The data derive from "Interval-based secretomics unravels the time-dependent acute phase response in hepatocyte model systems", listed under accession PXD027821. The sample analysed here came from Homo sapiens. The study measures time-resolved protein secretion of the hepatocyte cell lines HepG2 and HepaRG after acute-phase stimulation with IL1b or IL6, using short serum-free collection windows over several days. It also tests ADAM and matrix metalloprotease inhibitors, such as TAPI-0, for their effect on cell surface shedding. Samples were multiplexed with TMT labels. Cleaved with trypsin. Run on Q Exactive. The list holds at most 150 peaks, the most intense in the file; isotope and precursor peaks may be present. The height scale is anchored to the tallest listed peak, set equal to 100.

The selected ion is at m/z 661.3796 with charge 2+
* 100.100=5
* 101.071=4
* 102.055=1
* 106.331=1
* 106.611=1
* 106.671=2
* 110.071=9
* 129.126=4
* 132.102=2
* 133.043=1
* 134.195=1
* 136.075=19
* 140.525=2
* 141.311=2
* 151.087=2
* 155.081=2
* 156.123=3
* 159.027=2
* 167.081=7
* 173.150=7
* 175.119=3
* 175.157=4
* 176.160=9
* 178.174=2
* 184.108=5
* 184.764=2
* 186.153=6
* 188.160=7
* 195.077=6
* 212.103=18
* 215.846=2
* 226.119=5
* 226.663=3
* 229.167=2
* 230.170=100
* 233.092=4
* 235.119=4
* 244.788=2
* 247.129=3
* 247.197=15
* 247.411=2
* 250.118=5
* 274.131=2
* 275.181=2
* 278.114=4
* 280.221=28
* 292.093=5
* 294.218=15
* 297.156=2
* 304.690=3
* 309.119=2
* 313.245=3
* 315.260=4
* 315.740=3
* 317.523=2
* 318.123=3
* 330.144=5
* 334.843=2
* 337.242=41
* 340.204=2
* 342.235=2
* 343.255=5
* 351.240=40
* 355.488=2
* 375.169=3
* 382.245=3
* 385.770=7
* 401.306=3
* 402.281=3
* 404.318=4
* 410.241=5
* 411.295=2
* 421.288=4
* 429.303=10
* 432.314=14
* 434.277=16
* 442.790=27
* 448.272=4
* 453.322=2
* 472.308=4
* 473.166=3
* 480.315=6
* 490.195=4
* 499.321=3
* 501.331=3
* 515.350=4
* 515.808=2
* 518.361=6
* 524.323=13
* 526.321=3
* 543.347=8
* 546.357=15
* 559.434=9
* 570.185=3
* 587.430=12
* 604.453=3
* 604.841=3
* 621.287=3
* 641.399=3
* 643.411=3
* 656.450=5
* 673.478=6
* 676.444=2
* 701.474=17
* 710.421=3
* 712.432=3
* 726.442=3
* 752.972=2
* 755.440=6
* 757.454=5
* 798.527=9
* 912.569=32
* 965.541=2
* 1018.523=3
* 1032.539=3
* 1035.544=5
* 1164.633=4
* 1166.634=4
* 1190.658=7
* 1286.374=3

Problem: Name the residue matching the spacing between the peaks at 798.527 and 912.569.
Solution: It works out to 114.042, which fits asparagine (N) (residue mass 114.043).

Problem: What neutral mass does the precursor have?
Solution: The expression (m/z − 1.00728) × 2 evaluates to 1320.745 Da.

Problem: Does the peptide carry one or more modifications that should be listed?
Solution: Yes, list a TMT 6/10/11-plex tag on the N-terminus and a TMT 6/10/11-plex tag on K1.

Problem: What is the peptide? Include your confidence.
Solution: [TMT6plex]-K[TMT6plex]NPNYDL 99%

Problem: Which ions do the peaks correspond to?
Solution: 129.126 = reporter ion | 132.102 = y1 | 136.075 = immonium Y | 230.170 = tag ion | 247.129 = y2 | 448.272 = b4-NH3++ | 559.434 = a1 | 587.430 = b1 | 621.287 = y5 | 673.478 = a2 | 701.474 = b2 | 798.527 = b3 | 912.569 = b4 | 1190.658 = b6

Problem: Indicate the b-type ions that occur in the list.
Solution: b1, b2, b3, b4 and b6.

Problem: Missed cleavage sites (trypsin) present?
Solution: The missed-cleavage count is 1, with no cut after K1.

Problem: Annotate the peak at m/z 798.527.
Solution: The signal at m/z 798.527 corresponds to b3, namely the first 3 residues (KNP), charge 1+.